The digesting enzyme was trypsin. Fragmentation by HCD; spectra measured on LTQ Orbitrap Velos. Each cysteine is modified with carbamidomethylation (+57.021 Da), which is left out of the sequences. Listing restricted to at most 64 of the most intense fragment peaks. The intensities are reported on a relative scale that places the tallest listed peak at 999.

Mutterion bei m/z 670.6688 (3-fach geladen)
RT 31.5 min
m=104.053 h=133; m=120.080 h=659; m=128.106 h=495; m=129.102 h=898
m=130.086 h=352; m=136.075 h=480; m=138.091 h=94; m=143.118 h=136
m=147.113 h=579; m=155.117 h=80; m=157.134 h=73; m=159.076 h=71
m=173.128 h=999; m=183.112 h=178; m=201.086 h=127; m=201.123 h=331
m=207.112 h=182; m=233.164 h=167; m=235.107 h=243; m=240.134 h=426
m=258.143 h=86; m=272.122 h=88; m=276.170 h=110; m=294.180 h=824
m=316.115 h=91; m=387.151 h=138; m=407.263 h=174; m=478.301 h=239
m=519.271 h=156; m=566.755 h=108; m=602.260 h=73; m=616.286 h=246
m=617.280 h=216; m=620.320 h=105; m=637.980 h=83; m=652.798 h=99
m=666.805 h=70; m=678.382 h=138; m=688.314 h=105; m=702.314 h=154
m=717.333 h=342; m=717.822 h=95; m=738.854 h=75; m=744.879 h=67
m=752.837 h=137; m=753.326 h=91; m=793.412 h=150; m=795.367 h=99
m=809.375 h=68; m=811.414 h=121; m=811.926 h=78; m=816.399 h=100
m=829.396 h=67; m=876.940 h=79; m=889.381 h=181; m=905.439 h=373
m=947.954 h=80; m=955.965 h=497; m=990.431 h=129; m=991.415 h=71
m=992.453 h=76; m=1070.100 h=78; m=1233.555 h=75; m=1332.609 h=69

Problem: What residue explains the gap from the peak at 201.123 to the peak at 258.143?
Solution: A gap of 57.020 fits glycine (G), residue mass 57.021.

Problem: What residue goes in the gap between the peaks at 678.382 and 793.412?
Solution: With a residue mass of 115.027, aspartate (D) matches the gap of 115.030.

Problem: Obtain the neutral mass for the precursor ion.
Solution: 2008.985 Da, calculated as (m/z − 1.00728) × 3.

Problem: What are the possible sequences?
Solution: VTGMGVRN[Deamidated]GTDKDAEALFK (confidence 95%)

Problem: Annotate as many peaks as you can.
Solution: 104.053: M immonium, 120.080: F immonium, 129.102: y1-H2O, 130.086: y1-NH3, 147.113: y1, 159.076: int(TG), 173.128: a2, 183.112: b2-H2O, 201.086: int(AE), 201.123: b2, 240.134: b3-H2O, 258.143: b3, 272.122: int(AEA), 276.170: y2-H2O, 294.180: y2, 316.115: int(DAE), 387.151: int(DAEA), 407.263: y3, 478.301: y4, 666.805: b13++, 678.382: y6, 793.412: y7, 811.414: y15++, 816.399: b8, 876.940: y16++, 905.439: y17++, 955.965: y18++, 1332.609: b13

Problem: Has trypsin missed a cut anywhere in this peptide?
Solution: The number of missed sites is 2: after R7 and K12.

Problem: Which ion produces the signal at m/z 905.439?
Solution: m/z 905.439: y17++, the last 17 residues (GMGVRNGTDKDAEALFK), charge 2+.

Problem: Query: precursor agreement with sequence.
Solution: The error is -2.1 ppm relative to the theoretical m/z of 670.6702.